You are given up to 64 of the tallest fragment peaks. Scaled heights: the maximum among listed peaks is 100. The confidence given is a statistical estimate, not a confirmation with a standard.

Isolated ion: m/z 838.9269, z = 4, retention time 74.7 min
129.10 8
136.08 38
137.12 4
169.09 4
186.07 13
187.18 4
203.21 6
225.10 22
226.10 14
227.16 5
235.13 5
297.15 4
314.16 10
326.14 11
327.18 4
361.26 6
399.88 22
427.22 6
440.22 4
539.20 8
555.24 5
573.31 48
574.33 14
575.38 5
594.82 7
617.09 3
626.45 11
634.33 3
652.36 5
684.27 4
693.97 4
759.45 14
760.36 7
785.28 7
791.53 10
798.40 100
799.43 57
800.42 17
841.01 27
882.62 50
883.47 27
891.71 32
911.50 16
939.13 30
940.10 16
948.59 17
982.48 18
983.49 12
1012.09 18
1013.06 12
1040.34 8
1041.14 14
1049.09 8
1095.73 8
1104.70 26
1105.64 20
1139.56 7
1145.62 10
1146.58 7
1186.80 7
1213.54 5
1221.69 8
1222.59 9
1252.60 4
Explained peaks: y3 = 361.26 | y5 = 573.31 | y7 = 798.40 | y7 2+ = 399.88 | y8 = 911.50 | y10 = 1145.62 | b2 = 225.10 | b3 = 326.14 | b5 = 440.22 | b6 = 539.20 | b12 = 1139.56 | b13 = 1252.60 | b16 2+ = 759.45 | b17 2+ = 841.01 | b18 2+ = 891.71 | b20 2+ = 1012.09 | b22 2+ = 1104.70 | b24 2+ = 1221.69 | y1-H2O = 129.10 | y6-NH3 = 684.27 | b18-H2O 2+ = 882.62 | b22-H2O 2+ = 1095.73 | y26 3+ or b19-H2O 2+ = 939.13 | y9 or y18 2+ = 982.48 | imm(Y) = 136.08 | y5 M+1 = 574.33 | y7 M+1 = 799.43 | y10 M+1 = 1146.58
Top candidate: SHTGGVSLDAVDLHGAYTIQGQYAIPQPDLTK (0.99)
Chemical formula: C148H230N40O49
Calculated monoisotopic mass: 3351.6735 Da
Bonds covered: 15 of 31
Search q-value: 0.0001
Neutral mass: 3351.678 Da

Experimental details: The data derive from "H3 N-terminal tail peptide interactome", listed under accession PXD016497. Sampled organism(s): Xenopus laevis. The protease here was trypsin. The fragmentation method was HCD, and the measurements were made on Orbitrap Fusion. Expect fragment mass errors of up to 0.5 m/z.